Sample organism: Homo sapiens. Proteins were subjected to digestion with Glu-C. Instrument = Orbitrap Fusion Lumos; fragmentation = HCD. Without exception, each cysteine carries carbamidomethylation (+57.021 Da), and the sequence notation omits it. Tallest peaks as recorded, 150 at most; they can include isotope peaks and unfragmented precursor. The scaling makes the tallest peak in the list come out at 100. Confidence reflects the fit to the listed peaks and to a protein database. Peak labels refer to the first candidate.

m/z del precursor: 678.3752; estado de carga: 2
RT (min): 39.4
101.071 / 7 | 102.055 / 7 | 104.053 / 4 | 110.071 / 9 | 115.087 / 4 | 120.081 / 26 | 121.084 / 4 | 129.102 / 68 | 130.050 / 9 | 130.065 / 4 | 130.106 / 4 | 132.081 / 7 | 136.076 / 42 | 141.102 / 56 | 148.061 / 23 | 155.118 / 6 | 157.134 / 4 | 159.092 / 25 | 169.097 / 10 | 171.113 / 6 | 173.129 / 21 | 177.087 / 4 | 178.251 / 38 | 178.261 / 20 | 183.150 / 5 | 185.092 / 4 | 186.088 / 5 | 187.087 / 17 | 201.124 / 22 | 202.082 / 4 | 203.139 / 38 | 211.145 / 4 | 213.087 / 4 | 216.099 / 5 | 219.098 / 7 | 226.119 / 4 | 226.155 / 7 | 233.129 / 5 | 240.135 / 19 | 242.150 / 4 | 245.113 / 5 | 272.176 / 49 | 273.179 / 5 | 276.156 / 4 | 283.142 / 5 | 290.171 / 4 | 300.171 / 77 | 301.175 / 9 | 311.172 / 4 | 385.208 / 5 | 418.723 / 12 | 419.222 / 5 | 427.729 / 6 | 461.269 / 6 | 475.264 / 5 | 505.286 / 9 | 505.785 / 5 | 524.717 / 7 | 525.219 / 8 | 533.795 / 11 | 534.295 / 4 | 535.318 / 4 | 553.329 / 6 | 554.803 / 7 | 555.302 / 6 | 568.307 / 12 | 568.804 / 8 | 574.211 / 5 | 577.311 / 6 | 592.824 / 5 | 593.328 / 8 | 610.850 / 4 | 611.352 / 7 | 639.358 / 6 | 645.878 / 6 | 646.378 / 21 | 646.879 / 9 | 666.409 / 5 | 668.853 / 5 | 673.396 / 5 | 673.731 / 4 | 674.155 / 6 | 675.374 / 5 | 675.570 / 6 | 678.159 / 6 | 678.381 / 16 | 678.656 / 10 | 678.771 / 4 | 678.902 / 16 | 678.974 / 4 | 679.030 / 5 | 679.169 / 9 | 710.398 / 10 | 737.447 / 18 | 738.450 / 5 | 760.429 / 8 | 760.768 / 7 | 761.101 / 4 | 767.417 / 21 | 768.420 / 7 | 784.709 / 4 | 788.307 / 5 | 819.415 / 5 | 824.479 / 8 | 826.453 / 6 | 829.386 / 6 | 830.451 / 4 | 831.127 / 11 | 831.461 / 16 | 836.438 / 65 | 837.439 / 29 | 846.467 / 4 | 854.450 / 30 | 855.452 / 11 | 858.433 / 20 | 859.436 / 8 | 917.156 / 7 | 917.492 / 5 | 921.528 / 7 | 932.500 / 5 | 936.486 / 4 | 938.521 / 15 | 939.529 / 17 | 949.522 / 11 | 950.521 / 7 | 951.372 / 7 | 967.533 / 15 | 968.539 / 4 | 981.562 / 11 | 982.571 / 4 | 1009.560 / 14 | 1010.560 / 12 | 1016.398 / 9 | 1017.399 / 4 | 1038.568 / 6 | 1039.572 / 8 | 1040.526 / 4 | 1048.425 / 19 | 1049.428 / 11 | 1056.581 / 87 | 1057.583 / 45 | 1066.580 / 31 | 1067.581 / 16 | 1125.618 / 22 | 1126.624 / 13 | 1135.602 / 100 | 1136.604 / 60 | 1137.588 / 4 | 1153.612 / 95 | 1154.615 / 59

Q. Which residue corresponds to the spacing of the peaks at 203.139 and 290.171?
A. The peaks are 87.032 apart, matching serine (S) with residue mass 87.032.

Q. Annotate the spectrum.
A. 159.092: immonium W | 203.139: y2 | 216.099: internal AGS | 272.176: a2 | 273.179: a2 isotope | 290.171: y3 | 300.171: b2 | 301.175: b2 isotope | 505.286: b9(2+) | 505.785: b9(2+) isotope | 533.795: b10(2+) | 534.295: b10(2+) isotope | 535.318: b4-H2O | 553.329: b4 | 568.307: b11-H2O(2+) | 568.804: b11-H2O(2+) isotope | 577.311: b11(2+) | 639.358: internal PRIASN | 666.409: b5 | 678.381: p(2+) | 737.447: b6 | 738.450: b6 isotope | 824.479: b7 | 938.521: b8 | 939.529: b8 isotope | 981.562: a9 | 982.571: a9 isotope | 1009.560: b9 | 1010.560: b9 isotope | 1038.568: y11-H2O | 1039.572: y11-H2O isotope | 1056.581: y11 | 1057.583: y11 isotope | 1066.580: b10 | 1067.581: b10 isotope | 1125.618: a11 | 1126.624: a11 isotope | 1135.602: b11-H2O | 1136.604: b11-H2O isotope | 1153.612: b11 | 1154.615: b11 isotope

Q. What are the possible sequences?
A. LWPRIASNAGSIA
Certainty: very strong, 99%
Other possibilities: -

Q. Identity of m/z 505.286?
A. m/z 505.286: b9(2+), the first 9 residues (LWPRIASNA), charge 2+.

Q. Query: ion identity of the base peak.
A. The signal at m/z 1135.602 corresponds to b11-H2O, namely the first 11 residues (LWPRIASNAGS), charge 1+ after loss of water.

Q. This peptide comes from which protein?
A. Large ribosomal subunit protein uL14 (RPL23, P62829), residues 128 to 140.